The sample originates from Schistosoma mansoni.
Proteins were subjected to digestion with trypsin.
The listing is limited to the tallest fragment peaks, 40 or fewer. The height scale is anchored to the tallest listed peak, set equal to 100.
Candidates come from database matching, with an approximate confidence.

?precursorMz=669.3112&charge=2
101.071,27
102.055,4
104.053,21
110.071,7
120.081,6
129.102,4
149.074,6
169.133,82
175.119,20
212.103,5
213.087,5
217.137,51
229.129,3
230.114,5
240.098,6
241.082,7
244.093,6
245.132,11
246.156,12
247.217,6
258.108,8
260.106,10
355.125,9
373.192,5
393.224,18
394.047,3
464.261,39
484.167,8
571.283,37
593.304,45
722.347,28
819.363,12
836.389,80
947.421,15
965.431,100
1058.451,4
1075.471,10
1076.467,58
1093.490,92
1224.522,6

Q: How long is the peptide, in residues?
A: The peptide has 11 residues.

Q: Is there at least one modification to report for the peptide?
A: No.

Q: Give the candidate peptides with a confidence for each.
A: LMQENEEAFAR
Probability correct: 99%
Close rivals: none

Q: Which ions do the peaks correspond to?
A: y1 (175.119); y2 (246.156); y3 (393.224); y4 (464.261); y5 (593.304); y6 (722.347); y7 (836.389); y8 (965.431); y9 (1093.490); y10 (1224.522); b2 (245.132); b3 (373.192); y2-NH3 (229.129); y7-NH3 (819.363); y8-H2O (947.421); y9-H2O (1075.471); y9-NH3 (1076.467); a2 (217.137); int QE-CO (230.114); int QE-H2O (240.098); int EN (244.093); int QE (258.108); int MQ (260.106); immonium Q (101.071); immonium E (102.055); immonium M (104.053); immonium F (120.081)

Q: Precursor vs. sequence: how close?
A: The calculated m/z comes out at 669.3114, for an error of -0.2 ppm.

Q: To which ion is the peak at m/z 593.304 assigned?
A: The identity of the m/z 593.304 peak is y5: the last 5 residues (EAFAR), charge 1+.